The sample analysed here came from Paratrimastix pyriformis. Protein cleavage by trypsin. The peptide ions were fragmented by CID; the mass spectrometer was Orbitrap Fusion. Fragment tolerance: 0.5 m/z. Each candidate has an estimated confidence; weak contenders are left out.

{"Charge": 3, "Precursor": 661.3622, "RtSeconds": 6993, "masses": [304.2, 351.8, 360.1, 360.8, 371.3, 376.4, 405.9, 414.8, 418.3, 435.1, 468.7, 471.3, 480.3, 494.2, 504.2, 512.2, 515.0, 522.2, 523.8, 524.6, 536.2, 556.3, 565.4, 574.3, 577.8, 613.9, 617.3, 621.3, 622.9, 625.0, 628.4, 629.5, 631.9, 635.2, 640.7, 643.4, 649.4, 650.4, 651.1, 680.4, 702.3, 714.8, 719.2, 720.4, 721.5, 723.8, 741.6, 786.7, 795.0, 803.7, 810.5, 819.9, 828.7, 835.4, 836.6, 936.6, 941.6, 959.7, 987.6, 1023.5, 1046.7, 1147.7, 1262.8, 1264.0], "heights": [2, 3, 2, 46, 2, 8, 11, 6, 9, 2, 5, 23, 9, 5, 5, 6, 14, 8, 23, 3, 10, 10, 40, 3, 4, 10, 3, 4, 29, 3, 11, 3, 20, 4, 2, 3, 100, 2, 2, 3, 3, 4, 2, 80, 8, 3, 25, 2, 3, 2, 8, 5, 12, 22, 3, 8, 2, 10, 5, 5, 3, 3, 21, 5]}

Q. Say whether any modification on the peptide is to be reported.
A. Yep: a TMT 6/10/11-plex tag on the N-terminus, carbamidomethylation on C13 and a TMT 6/10/11-plex tag on K14.

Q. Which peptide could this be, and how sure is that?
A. {"(tmt)-TIAIISMSTDPSC(cam)K(tmt)": "high"}

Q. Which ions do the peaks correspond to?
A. 360.8 -> y4++, 376.4 -> y1, 418.3 -> y5++, 471.3 -> b7-H2O++, 480.3 -> b7++, 515.0 -> b8-H2O++, 523.8 -> b8++, 536.2 -> y2, 565.4 -> b9-H2O++, 577.8 -> y8++, 621.3 -> y9++, 622.9 -> b10-H2O++, 628.4 -> b4, 629.5 -> b4 iso1, 631.9 -> b10++, 680.4 -> b11++, 720.4 -> y4, 721.5 -> y4 iso1, 741.6 -> b5, 810.5 -> b6-H2O, 828.7 -> b6, 835.4 -> y5, 836.6 -> y5 iso1, 936.6 -> y6, 959.7 -> b7, 1023.5 -> y7, 1046.7 -> b8, 1147.7 -> b9, 1262.8 -> b10

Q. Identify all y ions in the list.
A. y1, y2, y4, y5, y6, y7, y8 and y9.

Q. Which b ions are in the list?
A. b4, b5, b6, b7, b8, b9, b10 and b11.

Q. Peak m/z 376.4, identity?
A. At m/z 376.4 the ion is y1, which denotes the last residue (K), charge 1+.